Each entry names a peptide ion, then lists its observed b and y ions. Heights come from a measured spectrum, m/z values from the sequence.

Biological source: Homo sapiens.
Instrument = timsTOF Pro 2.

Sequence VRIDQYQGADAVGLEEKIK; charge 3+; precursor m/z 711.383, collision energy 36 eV
(260.197, 67) y2+
(380.234, 39) y6++
(388.208, 62) b6++
(388.292, 74) y3+
(452.238, 33) b7++
(458.279, 100) y8++
(480.749, 70) b8++
(484.288, 23) b4+
(493.798, 64) y9++
(516.267, 83) b9++
(517.334, 64) y4+
(573.781, 83) b10++
(609.299, 97) b11++
(612.346, 66) b5+
(615.340, 39) y12++
(646.377, 78) y5+
(679.370, 46) y13++
(687.344, 98) b13++
(759.461, 47) y6+
(775.410, 56) b6+
(816.483, 45) y7+
(903.468, 38) b7+
(915.551, 79) y8+
(936.976, 51) b17++
(938.986, 26) y17++
(960.490, 47) b8+
(986.588, 58) y9+
(993.518, 48) b18++
(1031.527, 10) b9+
(1101.615, 35) y10+
(1146.554, 51) b10+
(1217.591, 41) b11+
(1229.674, 40) y12+
(1316.659, 28) b12+
(1373.681, 30) b13+

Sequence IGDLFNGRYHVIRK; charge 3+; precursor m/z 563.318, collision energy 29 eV
(286.140, 40) b3+
(399.224, 18) b4+
(408.248, 45) y6++
(416.298, 15) y3+
(514.809, 37) y8++
(515.366, 25) y4+
(546.292, 30) b5+
(571.831, 30) y9++
(645.365, 71) y10++
(660.335, 8) b6+
(693.370, 37) b12++
(701.907, 22) y11++
(759.420, 88) y12++
(787.931, 100) y13++
(815.489, 15) y6+
(1142.654, 21) y9+

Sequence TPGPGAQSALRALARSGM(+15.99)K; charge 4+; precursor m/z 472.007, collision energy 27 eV
(199.108, 37) b2+
(219.604, 8) y4++
(594.303, 10) y5+
(595.345, 65) y11++
(610.841, 29) b13++
(638.861, 82) y12++
(646.359, 30) b14++
(665.340, 36) y6+
(702.891, 100) y13++
(738.409, 42) y14++
(766.920, 57) y15++
(767.368, 28) b9+
(767.926, 22) b16++
(778.424, 42) y7+
(815.446, 17) y16++
(843.957, 36) y17++
(849.461, 16) y8+

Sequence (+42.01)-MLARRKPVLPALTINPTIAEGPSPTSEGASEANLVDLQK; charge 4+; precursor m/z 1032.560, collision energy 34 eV
(275.171, 85) y2+
(388.255, 74) y3+
(503.282, 92) y4+
(558.798, 75) y10++
(602.351, 48) y5+
(622.828, 100) y12++
(687.349, 7) y13++
(715.435, 75) y6+
(730.865, 60) y14++
(829.478, 58) y7+
(829.915, 57) y16++
(900.515, 60) y8+
(921.958, 71) y18++
(950.468, 50) y19++
(1014.611, 57) b18++
(1029.557, 57) y9+
(1050.508, 34) y21++
(1114.651, 17) b20++
(1116.589, 17) y10+
(1143.162, 63) b21++
(1187.627, 39) y11+
(1235.204, 78) b23++
(1244.648, 43) y12+

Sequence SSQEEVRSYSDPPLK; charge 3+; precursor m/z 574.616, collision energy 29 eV
(303.130, 15) b3+
(357.250, 34) y3+
(432.173, 19) b4+
(454.302, 100) y4+
(531.783, 39) y9++
(533.744, 46) b9++
(561.215, 15) b5+
(569.329, 19) y5+
(581.317, 34) y10++
(634.773, 52) b11++
(645.838, 35) y11++
(656.361, 35) y6+
(710.359, 76) y12++
(731.826, 40) b13++
(774.389, 83) y13++
(817.905, 31) y14++
(819.425, 23) y7+
(903.417, 15) b8+
(906.457, 14) y8+
(1066.480, 7) b9+
(1153.512, 14) b10+

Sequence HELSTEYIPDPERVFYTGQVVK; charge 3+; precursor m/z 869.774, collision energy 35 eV
(697.315, 42) b6+
(711.891, 100) y12++
(860.378, 58) b7+
(874.473, 25) y15++
(1132.037, 50) b19++
(1171.107, 41) y20++
(1185.542, 23) b10+
(1235.629, 61) y21++

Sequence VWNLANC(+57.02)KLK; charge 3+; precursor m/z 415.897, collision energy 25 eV
(260.197, 52) y2+
(286.155, 65) b2+
(400.198, 60) b3+
(423.747, 70) y7++
(480.768, 21) y8++
(513.282, 32) b4+
(548.323, 37) y4+
(573.808, 64) y9++
(662.365, 36) y5+
(733.403, 100) y6+
(846.487, 56) y7+
(960.530, 47) y8+

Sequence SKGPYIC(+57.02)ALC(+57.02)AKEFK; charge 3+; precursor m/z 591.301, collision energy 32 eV
(273.156, 60) b3+
(294.181, 63) y2+
(423.224, 6) y3+
(495.758, 45) b9++
(563.773, 41) y9++
(620.315, 95) y10++
(622.356, 36) y5+
(646.356, 52) b6+
(701.846, 61) y11++
(750.373, 36) y12++
(778.884, 100) y13++
(782.387, 53) y6+
(806.387, 55) b7+
(813.394, 49) b14++
(877.424, 25) b8+
(895.471, 67) y7+
(966.508, 44) y8+
(990.508, 10) b9+
(1126.538, 85) y9+
(1402.686, 32) y11+

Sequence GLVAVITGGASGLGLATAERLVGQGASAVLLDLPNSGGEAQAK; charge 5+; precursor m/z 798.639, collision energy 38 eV
(270.181, 41) b3+
(341.218, 41) b4+
(346.208, 53) y3+
(417.246, 40) y4+
(440.287, 57) b5+
(479.733, 100) y10++
(536.275, 59) y11++
(546.288, 41) y5+
(553.371, 33) b6+
(603.310, 27) y6+
(654.419, 40) b7+
(660.331, 41) y7+
(711.440, 29) b8+
(747.363, 52) y8+
(768.461, 34) b9+
(839.499, 6) b10+
(861.406, 31) y9+
(898.007, 51) b20++
(899.471, 26) y19++
(926.531, 30) b11+
(954.549, 26) b21++
(958.459, 89) y10+
(963.500, 75) y20++
(983.552, 32) b12+
(1004.083, 29) b22++
(1071.543, 30) y11+
(1096.624, 9) b24++
(1153.658, 43) b14+
(1160.653, 42) b26++
(1176.138, 33) y24++
(1186.570, 15) y12+
(1240.659, 6) y25++
(1266.742, 17) b15+
(1299.654, 26) y13+
(1438.826, 22) b17+

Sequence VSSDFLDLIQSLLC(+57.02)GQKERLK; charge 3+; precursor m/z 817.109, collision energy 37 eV
(389.167, 84) b4+
(416.298, 42) y3+
(509.777, 76) y8++
(536.235, 27) b5+
(545.341, 56) y4+
(649.319, 52) b6+
(666.377, 61) y11++
(673.436, 59) y5+
(730.406, 100) y12++
(764.346, 6) b7+
(786.948, 59) y13++
(843.490, 82) y14++
(901.004, 67) y15++
(957.546, 75) y16++
(990.514, 46) b9+
(1018.546, 36) y8+
(1031.080, 53) y17++
(1088.593, 42) y18++
(1095.565, 11) b19++
(1118.573, 74) b10+
(1132.109, 55) y19++
(1175.625, 56) y20++
(1244.714, 31) y10+